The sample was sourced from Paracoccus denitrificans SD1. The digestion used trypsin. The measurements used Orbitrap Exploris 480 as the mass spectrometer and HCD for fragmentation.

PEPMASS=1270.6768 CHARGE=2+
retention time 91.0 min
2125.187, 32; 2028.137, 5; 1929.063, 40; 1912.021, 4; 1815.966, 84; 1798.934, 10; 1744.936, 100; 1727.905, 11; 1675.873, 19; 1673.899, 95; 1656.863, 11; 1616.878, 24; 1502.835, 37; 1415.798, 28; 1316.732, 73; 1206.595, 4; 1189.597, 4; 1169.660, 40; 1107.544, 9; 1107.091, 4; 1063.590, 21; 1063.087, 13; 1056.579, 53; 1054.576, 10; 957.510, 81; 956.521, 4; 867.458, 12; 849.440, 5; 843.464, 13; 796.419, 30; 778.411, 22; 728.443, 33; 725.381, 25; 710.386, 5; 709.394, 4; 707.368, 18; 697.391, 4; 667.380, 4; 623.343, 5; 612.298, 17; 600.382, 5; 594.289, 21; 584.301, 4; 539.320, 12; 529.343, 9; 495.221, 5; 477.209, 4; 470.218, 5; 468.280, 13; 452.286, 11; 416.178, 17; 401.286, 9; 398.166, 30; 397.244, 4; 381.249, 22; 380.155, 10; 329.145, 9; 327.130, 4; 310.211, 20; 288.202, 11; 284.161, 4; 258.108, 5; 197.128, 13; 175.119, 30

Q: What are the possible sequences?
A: EGAASPVLAAGNSVFLVNDQAQLIR
Match confidence: 99%

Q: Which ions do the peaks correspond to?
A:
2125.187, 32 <y20+>; 2028.137, 5 <y19+>; 1929.063, 40 <y18+>; 1912.021, 4 <y18-NH3+>; 1815.966, 84 <y17+>; 1798.934, 10 <y17-NH3+>; 1744.936, 100 <y16+>; 1727.905, 11 <y16-NH3+>; 1675.873, 19 <none>; 1673.899, 95 <y15+>; 1656.863, 11 <y15-NH3+>; 1616.878, 24 <y14+>; 1502.835, 37 <y13+>; 1415.798, 28 <y12+>; 1316.732, 73 <y11+>; 1206.595, 4 <none>; 1189.597, 4 <none>; 1169.660, 40 <y10+>; 1107.544, 9 <b13-H2O+>; 1107.091, 4 <none>; 1063.590, 21 <y20++ isotope>; 1063.087, 13 <y20++>; 1056.579, 53 <y9+>; 1054.576, 10 <y20-NH3++>; 957.510, 81 <y8+>; 956.521, 4 <y18-NH3++>; 867.458, 12 <b10+>; 849.440, 5 <b10-H2O+>; 843.464, 13 <y7+>; 796.419, 30 <b9+>; 778.411, 22 <b9-H2O+>; 728.443, 33 <y6+>; 725.381, 25 <b8+>; 710.386, 5 <none>; 709.394, 4 <none>; 707.368, 18 <b8-H2O+>; 697.391, 4 <a8+>; 667.380, 4 <none>; 623.343, 5 <none>; 612.298, 17 <b7+>; 600.382, 5 <y5+>; 594.289, 21 <b7-H2O+>; 584.301, 4 <a7+>; 539.320, 12 <none>; 529.343, 9 <y4+>; 495.221, 5 <b6-H2O+>; 477.209, 4 <none>; 470.218, 5 <none>; 468.280, 13 <none>; 452.286, 11 <int PVLAA>; 416.178, 17 <b5+>; 401.286, 9 <y3+>; 398.166, 30 <b5-H2O+>; 397.244, 4 <int SPVL>; 381.249, 22 <int PVLA>; 380.155, 10 <none>; 329.145, 9 <b4+>; 327.130, 4 <none>; 310.211, 20 <int PVL>; 288.202, 11 <y2+>; 284.161, 4 <int SPV>; 258.108, 5 <b3+>; 197.128, 13 <int PV>; 175.119, 30 <y1+>

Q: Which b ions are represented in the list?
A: b3, b4, b5, b7, b8, b9 and b10.